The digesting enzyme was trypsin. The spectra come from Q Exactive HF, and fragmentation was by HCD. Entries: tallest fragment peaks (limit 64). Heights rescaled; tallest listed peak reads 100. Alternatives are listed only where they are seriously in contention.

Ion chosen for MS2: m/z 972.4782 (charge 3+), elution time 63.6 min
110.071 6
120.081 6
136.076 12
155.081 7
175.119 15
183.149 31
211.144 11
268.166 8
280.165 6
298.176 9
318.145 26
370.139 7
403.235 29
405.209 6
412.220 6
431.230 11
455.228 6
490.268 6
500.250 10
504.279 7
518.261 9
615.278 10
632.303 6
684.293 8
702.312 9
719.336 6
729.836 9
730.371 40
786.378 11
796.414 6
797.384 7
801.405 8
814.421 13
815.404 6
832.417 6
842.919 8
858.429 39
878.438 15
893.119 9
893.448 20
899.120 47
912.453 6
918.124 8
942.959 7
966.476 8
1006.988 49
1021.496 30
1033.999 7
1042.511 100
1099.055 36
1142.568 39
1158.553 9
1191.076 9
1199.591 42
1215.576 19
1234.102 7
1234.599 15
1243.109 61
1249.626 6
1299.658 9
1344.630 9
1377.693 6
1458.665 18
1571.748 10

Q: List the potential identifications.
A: YGPLSNSIAAGEALLNEGHYGAPEVTER
Estimated confidence: high

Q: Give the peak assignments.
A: 110.071 [imm. H], 136.076 [imm. Y], 155.081 [internal-GP], 175.119 [y1], 183.149 [internal-PL-CO], 211.144 [internal-PL], 268.166 [internal-GPL], 280.165 [internal-PLS-H2O], 298.176 [internal-PLS], 318.145 [b3], 403.235 [a4], 405.209 [y3], 412.220 [internal-PLSN], 431.230 [b4], 490.268 [a5], 500.250 [b5-H2O], 504.279 [y4], 518.261 [b5], 615.278 [b6-NH3], 632.303 [b6], 702.312 [b7-NH3], 719.336 [b7], 729.836 [y13++], 730.371 [y6], 786.378 [y14++], 801.405 [y7], 832.417 [b8], 842.919 [y15++], 858.429 [y8], 878.438 [y16++], 899.120 [y26+++], 918.124 [y27+++], 942.959 [y17++], 966.476 [precursor-H2O+++], 1006.988 [y19++], 1021.496 [y9], 1033.999 [y20-NH3++], 1042.511 [y20++], 1099.055 [y21++], 1142.568 [y22++], 1158.553 [y10], 1191.076 [y23-NH3++], 1199.591 [y23++], 1215.576 [y11], 1234.102 [y24-H2O++], 1234.599 [y24-NH3++], 1243.109 [y24++], 1299.658 [y25++], 1344.630 [y12], 1458.665 [y13], 1571.748 [y14]